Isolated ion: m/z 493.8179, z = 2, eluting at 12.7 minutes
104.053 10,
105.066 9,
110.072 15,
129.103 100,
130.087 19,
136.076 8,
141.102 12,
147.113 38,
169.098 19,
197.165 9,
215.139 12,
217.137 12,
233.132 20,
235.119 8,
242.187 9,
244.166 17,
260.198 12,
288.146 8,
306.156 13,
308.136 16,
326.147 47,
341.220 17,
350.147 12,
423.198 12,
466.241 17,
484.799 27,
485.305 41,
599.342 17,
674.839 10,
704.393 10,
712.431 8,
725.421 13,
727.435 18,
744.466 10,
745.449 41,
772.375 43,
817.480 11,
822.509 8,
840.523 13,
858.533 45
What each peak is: 129.10 is y1-H2O | 130.09 is y1-NH3 | 147.11 is y1 | 235.12 is b4-NH3²⁺ | 242.19 is b2 | 260.20 is y2 | 485.31 is p-NH3²⁺ | 599.34 is b5 | 727.44 is b6 | 745.45 is y6 | 822.51 is b7-H2O | 840.52 is b7 | 858.53 is y7
Proposed peptides:
#1 KLDELKIK - 99%
Precursor error: +4.1 ppm
Share of listed intensity explained: 47%
Protein match: 2-oxosuberate synthase, first step (aksA, Q6M0W5)
Residues: 47-54
Organism: Methanococcus maripaludis
Precursor neutral mass: 985.621 Da

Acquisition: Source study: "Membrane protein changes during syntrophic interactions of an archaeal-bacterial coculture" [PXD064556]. The study covers Nitratidesulfovibrio vulgaris str. Hildenborough and Methanococcus maripaludis S2. Experimental condition: treatment: monoculture; material: whole cells; medium: CCMA medium, anaerobic, 37 °C; time: stationary phase. Protein digestion was performed with trypsin. Spectra were acquired by HCD fragmentation; the instrument was Orbitrap Exploris 480.